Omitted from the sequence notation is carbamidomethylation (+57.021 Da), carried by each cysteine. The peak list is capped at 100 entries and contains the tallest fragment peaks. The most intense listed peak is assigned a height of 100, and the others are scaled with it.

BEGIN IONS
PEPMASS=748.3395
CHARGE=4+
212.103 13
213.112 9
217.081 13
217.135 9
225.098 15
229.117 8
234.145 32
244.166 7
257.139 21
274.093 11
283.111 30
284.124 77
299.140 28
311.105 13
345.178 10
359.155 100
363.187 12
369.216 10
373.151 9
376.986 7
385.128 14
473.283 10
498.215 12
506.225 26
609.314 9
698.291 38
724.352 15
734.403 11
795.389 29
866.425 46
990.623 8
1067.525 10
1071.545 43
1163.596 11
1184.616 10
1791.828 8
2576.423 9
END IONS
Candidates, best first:
  SHCIAEVENDEM[+15.9949]PADLPSLAADFVESK (90%)
Monoisotopic mass: 2989.3321 Da
Error: -1.1 ppm
Bonds covered: 10 of 26
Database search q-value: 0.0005
Protein match: Albumin (ALB, P02768)
Residues: 311-337
Measured neutral mass: 2989.329 Da
Order taken from the database: S1-H2, A5-E6, V7-L16, P17-L19, D22-V24, S26-K27
Peak annotations: 234.145 y2 +SK | 363.187 y3 +E | 724.352 y6 +DFV | 795.389 y7 +A | 866.425 y8 +A | 1163.596 y11 +PSL | 225.098 b2 +SH | 385.128 b3 +C | 498.215 b4 +I | 698.291 b6 +AE | 345.178 y3-H2O | 284.124 int(PAD)

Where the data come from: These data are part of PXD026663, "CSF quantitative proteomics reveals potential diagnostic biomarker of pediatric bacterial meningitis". The biological material was derived from Homo sapiens. Experimental condition: material: cerebrospinal fluid. Protein cleavage by trypsin. Instrument | Q Exactive. The software merged each recognised isotope cluster into one peak at charge 1.